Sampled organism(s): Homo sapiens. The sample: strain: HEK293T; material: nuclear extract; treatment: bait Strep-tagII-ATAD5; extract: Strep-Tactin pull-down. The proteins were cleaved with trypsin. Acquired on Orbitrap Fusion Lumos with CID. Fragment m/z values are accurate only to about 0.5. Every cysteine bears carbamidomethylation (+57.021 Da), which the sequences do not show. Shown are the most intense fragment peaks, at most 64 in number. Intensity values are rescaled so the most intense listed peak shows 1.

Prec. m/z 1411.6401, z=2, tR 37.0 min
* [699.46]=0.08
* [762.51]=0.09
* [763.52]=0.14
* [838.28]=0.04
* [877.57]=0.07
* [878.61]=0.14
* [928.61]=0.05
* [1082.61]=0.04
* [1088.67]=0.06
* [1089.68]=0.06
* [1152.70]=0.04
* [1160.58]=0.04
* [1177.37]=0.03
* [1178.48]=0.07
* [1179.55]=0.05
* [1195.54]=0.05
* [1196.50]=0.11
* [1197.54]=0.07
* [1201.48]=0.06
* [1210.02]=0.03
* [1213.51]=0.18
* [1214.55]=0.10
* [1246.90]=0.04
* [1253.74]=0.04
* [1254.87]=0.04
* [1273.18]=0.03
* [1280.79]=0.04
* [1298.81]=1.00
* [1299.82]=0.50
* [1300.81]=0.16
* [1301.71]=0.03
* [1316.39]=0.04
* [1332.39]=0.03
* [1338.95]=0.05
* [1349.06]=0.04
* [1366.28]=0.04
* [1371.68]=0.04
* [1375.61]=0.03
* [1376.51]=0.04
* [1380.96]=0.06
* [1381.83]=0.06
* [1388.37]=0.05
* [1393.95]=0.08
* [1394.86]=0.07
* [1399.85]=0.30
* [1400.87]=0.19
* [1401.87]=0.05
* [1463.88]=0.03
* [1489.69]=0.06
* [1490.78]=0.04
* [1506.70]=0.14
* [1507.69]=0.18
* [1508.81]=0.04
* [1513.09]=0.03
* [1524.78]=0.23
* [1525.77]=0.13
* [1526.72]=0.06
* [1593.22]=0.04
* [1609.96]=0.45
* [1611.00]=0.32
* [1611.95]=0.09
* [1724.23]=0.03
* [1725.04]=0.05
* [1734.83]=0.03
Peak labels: y6 = 699.46, y8 +TQ = 928.61, y9 +C = 1088.67, y11 +PL = 1298.81, y12 +T = 1399.85, y14 +PI = 1609.96, b8 = 838.28, b11 +CTN = 1213.51, b14 +PIT = 1524.78, b16 +PL = 1734.83, y11-H2O = 1280.79, y12-H2O = 1381.83, b11-H2O = 1195.54, b11-NH3 = 1196.50, b14-H2O = 1506.70, b14-NH3 = 1507.69, b11-NH3 13C = 1197.54, b11 13C = 1214.55, y11 13C = 1299.82, y12 13C = 1400.87, b14-NH3 13C = 1508.81, b14 13C = 1525.77, y14 13C = 1611.00
Peptide call: ASGDYDNDCTNPITPLCTQPDQVIK
Confidence in the match: firm
Molecular formula: C117H184N32O45S2 | Cleavages seen: 7 of 24 | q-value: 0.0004 | Source protein: WD repeat-containing protein 48 (WDR48, Q8TAF3) | Position in protein: 334-358 | Protein's organism: Homo sapiens